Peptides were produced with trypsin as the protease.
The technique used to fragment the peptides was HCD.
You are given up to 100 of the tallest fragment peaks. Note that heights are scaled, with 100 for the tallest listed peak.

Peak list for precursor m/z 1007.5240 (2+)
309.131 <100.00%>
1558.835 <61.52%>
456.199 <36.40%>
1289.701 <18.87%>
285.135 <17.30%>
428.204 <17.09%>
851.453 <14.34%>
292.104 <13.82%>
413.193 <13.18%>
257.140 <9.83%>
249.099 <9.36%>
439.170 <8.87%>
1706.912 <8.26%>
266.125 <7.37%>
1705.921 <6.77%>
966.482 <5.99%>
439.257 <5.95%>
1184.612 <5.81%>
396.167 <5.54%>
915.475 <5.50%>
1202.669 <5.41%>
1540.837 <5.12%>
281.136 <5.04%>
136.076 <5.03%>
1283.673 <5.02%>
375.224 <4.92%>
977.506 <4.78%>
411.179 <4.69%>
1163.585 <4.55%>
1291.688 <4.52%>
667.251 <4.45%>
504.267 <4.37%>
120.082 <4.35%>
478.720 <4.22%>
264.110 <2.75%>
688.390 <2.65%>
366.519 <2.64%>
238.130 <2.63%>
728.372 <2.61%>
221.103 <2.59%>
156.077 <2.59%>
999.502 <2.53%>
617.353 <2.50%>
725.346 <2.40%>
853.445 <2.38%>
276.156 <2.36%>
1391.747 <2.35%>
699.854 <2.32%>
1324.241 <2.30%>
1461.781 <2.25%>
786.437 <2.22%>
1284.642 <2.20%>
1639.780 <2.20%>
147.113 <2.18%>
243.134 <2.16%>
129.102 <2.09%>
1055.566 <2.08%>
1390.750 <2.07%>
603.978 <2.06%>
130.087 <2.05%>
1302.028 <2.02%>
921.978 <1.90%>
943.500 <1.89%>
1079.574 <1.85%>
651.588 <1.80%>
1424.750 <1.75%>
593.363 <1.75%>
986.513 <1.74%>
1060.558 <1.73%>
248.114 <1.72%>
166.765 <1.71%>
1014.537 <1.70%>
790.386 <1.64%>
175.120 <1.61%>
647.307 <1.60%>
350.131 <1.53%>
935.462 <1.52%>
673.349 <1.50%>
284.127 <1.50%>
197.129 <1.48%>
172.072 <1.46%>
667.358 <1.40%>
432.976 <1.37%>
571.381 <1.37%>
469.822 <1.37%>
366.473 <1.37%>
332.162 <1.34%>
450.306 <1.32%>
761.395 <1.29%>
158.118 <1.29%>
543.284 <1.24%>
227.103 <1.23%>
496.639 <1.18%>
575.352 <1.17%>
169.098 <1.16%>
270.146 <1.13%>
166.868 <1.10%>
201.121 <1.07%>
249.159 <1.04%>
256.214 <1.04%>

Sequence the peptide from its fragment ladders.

The precursor sits at m/z 1007.5240 with charge 2+, so the neutral mass is 2013.033 Da.

y series, read from the C-terminus, beginning at water plus a proton (19.018):
y1 147.113: +128.095 = K
y2 276.156: +129.043 = E
y3 375.224: +99.068 = V
y4 504.267: +129.043 = E
y5 617.353: +113.086 = L/I
y6 688.390: +71.037 = A
y7 851.453: +163.063 = Y
y8 966.482: +115.029 = D
y9 1079.574: +113.092 = L/I
y11 1289.701: +210.127 = a gap, perhaps L/I + P
y12 1390.750: +101.049 = T
y13 1461.781: +71.031 = A
y14 1558.835: +97.054 = P
y15 1705.921: +147.086 = F
Spacing between the final y ion and MH+: 308.12 = an open gap

b fragments, read from the N-terminus, starting with one proton (1.007):
b 172.072: +171.065 = a gap, perhaps G + N
b 309.131: +137.059 = H
b 456.199: +147.068 = F
b 725.346: +269.147 = an open gap
b 1163.585: +438.239 = an open gap

Together the steps give [gap 171.065]HFPAT[gap 210.127]LDYALEVEK, with each open stretch written as its mass. Leu and Ile weigh the same, so both are written L.

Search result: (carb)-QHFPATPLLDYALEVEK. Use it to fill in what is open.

171.065 Da is (carb)-Q, whose residues add up to 171.064.
210.127 Da is PL, whose residues add up to 210.137.
Calculated mass 2013.021 Da; observed 2013.033 Da.

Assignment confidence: confident, 99%
Annotated peaks: 120.082: imm(F) | 129.102: y1-H2O | 130.087: y1-NH3 | 136.076: imm(Y) | 147.113: y1 | 169.098: int. PA | 172.072: b1 | 243.134: int. LE | 257.140: int. HF-CO | 270.146: int. PAT | 276.156: y2 | 281.136: a2 | 285.135: int. HF | 292.104: b2-NH3 | 309.131: b2 | 375.224: y3 | 428.204: a3 | 439.170: b3-NH3 | 439.257: int. PLLD | 456.199: b3 | 504.267: y4 | 593.363: int. PATPLL | 617.353: y5 | 688.390: y6 | 725.346: b6 | 851.453: y7 | 921.978: y16²⁺ | 966.482: y8 | 1079.574: y9 | 1163.585: b10 | 1289.701: y11 | 1390.750: y12 | 1391.747: y12 M+1 | 1461.781: y13 | 1540.837: y14-H2O | 1558.835: y14 | 1705.921: y15 | 1706.912: y15 M+1